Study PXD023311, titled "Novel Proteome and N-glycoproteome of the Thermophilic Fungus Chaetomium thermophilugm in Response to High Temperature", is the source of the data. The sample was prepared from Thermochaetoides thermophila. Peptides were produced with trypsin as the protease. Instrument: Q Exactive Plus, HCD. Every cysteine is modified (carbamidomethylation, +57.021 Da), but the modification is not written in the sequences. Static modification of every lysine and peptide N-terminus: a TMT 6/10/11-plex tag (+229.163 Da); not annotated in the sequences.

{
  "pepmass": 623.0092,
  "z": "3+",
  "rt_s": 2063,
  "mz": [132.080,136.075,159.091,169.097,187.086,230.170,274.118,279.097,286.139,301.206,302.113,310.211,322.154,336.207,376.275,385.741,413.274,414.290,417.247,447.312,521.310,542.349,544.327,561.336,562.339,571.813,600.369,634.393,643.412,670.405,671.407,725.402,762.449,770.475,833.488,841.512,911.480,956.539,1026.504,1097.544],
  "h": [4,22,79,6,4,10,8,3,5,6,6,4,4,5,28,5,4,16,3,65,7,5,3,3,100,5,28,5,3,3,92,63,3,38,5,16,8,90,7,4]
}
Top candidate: ALWAVADWYDAK (confident)
Mods: only the fixed ones
Molecular formula: C84[13C]8H133N17[15N]2O22
Error: -1.3 ppm
Explained intensity: 90%
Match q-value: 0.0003
Protein's organism: Chaetomium thermophilum
Precursor neutral mass: 1866.006 Da
Marked peaks: 376.28 = y1; 447.31 = y2; 562.34 = y3; 725.40 = y4; 911.48 = y5; 1026.50 = y6; 1097.54 = y7; 301.21 = b1; 414.29 = b2; 600.37 = b3; 671.41 = b4; 770.48 = b5; 841.51 = b6; 956.54 = b7; 544.33 = y3-H2O; 643.41 = a4; 274.12 = internal-DW-CO; 279.10 = internal-YD; 286.14 = internal-VAD; 302.11 = internal-DW; 136.08 = Y immonium; 159.09 = W immonium; 230.17 = tag ion